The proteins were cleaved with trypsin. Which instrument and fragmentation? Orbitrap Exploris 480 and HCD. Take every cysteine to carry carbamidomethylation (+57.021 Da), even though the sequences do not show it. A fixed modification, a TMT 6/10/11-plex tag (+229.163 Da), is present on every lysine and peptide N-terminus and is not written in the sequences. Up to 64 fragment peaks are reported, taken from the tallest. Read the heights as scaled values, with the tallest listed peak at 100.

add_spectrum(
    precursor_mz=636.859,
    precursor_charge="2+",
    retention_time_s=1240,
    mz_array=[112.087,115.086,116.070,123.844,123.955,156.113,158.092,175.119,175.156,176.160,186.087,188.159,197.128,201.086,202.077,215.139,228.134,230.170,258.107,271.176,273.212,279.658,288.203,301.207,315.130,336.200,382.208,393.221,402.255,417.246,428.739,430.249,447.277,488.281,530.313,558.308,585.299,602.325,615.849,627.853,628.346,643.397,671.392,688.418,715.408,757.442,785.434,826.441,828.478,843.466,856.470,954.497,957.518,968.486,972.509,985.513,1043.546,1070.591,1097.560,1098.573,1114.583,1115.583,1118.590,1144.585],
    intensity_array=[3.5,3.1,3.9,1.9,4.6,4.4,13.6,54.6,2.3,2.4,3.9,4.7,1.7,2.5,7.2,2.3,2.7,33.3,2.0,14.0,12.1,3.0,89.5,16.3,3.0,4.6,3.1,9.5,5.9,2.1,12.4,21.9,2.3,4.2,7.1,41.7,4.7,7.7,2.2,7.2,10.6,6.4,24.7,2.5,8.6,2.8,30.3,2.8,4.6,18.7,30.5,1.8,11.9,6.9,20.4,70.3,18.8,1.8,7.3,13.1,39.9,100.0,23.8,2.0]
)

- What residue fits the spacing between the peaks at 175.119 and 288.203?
  The match is leucine or isoleucine (L/I): gap 113.084, residue mass 113.084.

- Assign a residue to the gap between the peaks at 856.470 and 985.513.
  Taking the difference yields 129.043, in agreement with glutamate (E), residue mass 129.043.

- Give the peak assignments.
  112.087 is immonium R-17 | 158.092 is y1-17 | 175.119 is y1 | 186.087 is int(NA) | 201.086 is int(AE) | 228.134 is int(IN) | 230.170 is intact tag | 258.107 is int(EQ) | 271.176 is y2-17 | 273.212 is a1 | 288.203 is y2 | 301.207 is b1 | 315.130 is int(NAE) | 402.255 is a2 | 417.246 is y3 | 430.249 is b2 | 488.281 is y4 | 530.313 is a3 | 558.308 is b3 | 585.299 is y5-17 | 602.325 is y5 | 627.853 is precursor-18^2+ | 628.346 is precursor-17^2+ | 643.397 is a4 | 671.392 is b4 | 715.408 is y6 | 757.442 is a5 | 785.434 is b5 | 826.441 is y7-17 | 828.478 is a6 | 843.466 is y7 | 856.470 is b6 | 954.497 is y8-18 | 957.518 is a7 | 968.486 is b7-17 | 972.509 is y8 | 985.513 is b7

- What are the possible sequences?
  #1 AEQINAEIR, 99%

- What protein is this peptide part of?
  DNA-directed RNA polymerase subunit omega (EG352_14050, A0A1Z3W5T2, Chryseobacterium indologenes), residues 38 to 46; number of other genes with the same peptide: 4.

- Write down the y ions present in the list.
  y1, y2, y3, y4, y5, y6, y7 and y8.

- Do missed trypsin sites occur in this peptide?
  The peptide contains none.

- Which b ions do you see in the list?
  b1, b2, b3, b4, b5, b6 and b7.